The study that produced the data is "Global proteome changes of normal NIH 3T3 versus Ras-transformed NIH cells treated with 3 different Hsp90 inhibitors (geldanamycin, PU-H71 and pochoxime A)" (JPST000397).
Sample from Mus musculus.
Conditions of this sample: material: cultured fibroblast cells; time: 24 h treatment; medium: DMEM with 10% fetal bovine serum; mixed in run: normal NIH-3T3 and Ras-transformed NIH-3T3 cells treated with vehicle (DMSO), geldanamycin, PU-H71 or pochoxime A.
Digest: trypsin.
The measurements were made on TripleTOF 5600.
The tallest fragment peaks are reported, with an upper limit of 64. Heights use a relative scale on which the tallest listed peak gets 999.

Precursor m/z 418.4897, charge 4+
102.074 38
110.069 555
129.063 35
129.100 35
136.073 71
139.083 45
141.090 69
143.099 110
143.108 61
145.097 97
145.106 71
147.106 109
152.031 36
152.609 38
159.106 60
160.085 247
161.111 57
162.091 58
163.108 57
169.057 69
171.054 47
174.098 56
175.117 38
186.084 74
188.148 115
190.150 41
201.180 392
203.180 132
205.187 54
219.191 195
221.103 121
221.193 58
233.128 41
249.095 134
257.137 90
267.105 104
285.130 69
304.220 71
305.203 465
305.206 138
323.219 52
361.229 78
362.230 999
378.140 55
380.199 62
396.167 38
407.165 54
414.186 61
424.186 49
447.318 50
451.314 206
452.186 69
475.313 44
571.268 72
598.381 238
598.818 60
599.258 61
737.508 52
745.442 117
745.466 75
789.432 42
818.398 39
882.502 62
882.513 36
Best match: (itraq8)-GIGQEHFFK(itraq8) - 99%
Molecular formula: C64[13C]14H119N19[15N]2O19 | Theoretical neutral mass: 1669.9401 Da | Precursor mass error: -6.2 ppm | Matched intensity: 34% | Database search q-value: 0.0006 | Organism: Mus musculus | Neutral mass: 1669.930 Da
Marked peaks: 110.069 H immonium, 362.230 b1+, 447.318 a2+, 451.314 y1+, 452.186 internal GQEH, 475.313 b2+, 598.381 y2+, 598.818 y7++, 745.442 y3+, 789.432 b5+, 882.513 y4+